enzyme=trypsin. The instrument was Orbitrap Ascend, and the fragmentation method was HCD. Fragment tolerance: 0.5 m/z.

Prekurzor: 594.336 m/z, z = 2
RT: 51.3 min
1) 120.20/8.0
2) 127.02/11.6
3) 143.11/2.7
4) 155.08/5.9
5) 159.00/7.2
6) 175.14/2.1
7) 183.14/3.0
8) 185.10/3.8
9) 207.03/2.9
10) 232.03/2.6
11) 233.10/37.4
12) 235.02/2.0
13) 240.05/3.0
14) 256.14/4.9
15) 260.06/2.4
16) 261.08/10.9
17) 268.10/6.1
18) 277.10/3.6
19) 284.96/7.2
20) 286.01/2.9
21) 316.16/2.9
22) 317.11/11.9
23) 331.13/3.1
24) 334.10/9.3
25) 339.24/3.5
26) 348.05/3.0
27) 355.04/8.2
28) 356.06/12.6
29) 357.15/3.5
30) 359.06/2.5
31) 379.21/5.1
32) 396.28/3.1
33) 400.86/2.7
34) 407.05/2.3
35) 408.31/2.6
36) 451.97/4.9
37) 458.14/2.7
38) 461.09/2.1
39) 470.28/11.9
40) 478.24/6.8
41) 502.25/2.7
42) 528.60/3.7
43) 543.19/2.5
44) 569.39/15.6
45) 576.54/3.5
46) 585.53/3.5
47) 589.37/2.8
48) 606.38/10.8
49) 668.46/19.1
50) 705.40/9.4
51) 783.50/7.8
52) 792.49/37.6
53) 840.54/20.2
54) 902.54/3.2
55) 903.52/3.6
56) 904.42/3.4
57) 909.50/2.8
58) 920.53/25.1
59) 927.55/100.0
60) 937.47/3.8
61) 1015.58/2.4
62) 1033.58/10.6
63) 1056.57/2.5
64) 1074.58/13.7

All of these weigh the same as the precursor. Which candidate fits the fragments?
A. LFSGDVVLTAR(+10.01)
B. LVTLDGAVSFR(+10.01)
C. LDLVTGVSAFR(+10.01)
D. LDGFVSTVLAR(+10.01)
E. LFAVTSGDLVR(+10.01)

A. The counts of b and y ions that match are 13 for A, 3 for B, 3 for C, 8 for D and 8 for E.

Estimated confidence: very strong
Peak annotations: immonium F at 120.20 | y1+ at 185.10 | a2+ at 233.10 | y2+ at 256.14 | b2+ at 261.08 | y3-H2O+ at 339.24 | y4+ at 470.28 | b5-H2O+ at 502.25 | y5+ at 569.39 | y6+ at 668.46 | y7+ at 783.50 | y8+ at 840.54 | y9-H2O+ at 909.50 | y9+ at 927.55 | y10-H2O+ at 1056.57 | y10+ at 1074.58